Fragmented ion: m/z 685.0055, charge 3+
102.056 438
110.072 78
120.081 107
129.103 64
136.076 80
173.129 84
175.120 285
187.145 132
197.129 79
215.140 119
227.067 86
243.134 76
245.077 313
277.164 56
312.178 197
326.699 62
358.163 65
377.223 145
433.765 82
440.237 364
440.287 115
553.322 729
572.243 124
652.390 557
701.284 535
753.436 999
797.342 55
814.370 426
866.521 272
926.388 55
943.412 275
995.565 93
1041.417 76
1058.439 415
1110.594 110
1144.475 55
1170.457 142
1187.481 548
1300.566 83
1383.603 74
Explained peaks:
175.120,y1
312.178,y2
440.237,y3
553.322,y4
277.164,y4^2
652.390,y5
326.699,y5^2
753.436,y6
377.223,y6^2
866.521,y7
433.765,y7^2
995.565,y8
1110.594,y9
572.243,b4
701.284,b5
814.370,b6
943.412,b7
1058.439,b8
1187.481,b9
1300.566,b10
797.342,b6-17
926.388,b7-17
1041.417,b8-17
1170.457,b9-17
1383.603,b11-18
187.145,int LT-28
197.129,int LT-18
215.140,int LT
227.067,int ED-18
243.134,int EL
245.077,int ED
358.163,int LED
102.056,immonium E
110.072,immonium H
Proposed peptide: (carb)-ERNEELEDELTVLQHR 75%; anything else 25%
Observed mass: 2051.995 Da

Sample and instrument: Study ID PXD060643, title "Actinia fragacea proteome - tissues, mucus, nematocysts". The material is from Actinia fragacea. Protease for the digest: trypsin. How were the spectra acquired? On Q Exactive HF, using HCD.